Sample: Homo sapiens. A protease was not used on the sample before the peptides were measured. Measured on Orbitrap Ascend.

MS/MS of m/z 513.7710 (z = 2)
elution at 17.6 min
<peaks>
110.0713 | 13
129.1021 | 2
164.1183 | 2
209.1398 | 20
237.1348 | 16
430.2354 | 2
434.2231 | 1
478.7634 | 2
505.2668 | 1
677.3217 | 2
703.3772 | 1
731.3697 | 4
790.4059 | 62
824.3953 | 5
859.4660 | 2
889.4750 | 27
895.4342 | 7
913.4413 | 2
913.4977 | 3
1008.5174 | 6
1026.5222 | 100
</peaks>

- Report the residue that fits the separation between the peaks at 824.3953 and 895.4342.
  With a residue mass of 71.0371, alanine (A) matches the gap of 71.0389.

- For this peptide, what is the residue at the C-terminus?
  Leucine or isoleucine, written L/I.

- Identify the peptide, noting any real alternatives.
  HVSERSQAL
Certainty: very high

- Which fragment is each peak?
  110.0713	H immonium
209.1398	a2
237.1348	b2
703.3772	y6
790.4059	y7
824.3953	b7
889.4750	y8
895.4342	b8

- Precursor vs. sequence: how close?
  m/z (calc) = 513.7700; error = +2.0 ppm.

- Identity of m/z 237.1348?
  The signal at m/z 237.1348 corresponds to b2, namely the first 2 residues (HV), charge 1+.

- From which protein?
  Transcription factor E2F5 (E2F5, Q15329), residues 276 to 284.

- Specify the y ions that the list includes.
  y6, y7 and y8.